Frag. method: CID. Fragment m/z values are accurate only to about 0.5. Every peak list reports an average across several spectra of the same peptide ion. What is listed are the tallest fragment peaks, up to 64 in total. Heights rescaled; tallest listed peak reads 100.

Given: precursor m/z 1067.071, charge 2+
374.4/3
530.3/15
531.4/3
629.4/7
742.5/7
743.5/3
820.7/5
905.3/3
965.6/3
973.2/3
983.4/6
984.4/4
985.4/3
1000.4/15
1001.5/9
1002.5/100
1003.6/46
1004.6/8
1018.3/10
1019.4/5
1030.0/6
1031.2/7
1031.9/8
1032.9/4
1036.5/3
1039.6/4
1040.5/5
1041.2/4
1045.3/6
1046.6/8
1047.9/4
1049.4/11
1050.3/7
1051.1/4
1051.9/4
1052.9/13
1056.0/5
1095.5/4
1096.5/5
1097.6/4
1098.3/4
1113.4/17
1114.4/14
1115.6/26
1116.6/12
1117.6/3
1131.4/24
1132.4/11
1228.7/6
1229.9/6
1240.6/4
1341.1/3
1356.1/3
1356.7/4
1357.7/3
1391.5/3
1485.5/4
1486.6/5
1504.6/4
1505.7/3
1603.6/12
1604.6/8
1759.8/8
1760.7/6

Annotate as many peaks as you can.
1002.5 y9
1003.6 y9 M+1
1115.6 y10
1131.4 b10
1113.4 b10-H2O
530.3 y5
1000.4 b9-H2O
1114.4 b10-H2O M+1
1116.6 y10 M+1
1603.6 b14
1132.4 b10 M+1
1018.3 b9
1001.5 b9-H2O M+1
1604.6 b14 M+1
1759.8 b16
742.5 y7
629.4 y6
1760.7 b16 M+1
1019.4 b9 M+1
1486.6 b13-H2O
1356.7 y12
1504.6 b13
905.3 b8
531.4 y5 M+1
1391.5 b12
1505.7 b13 M+1
1357.7 y12 M+1

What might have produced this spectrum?
SFGDLQEQLLPYLVGVAQR - 0.99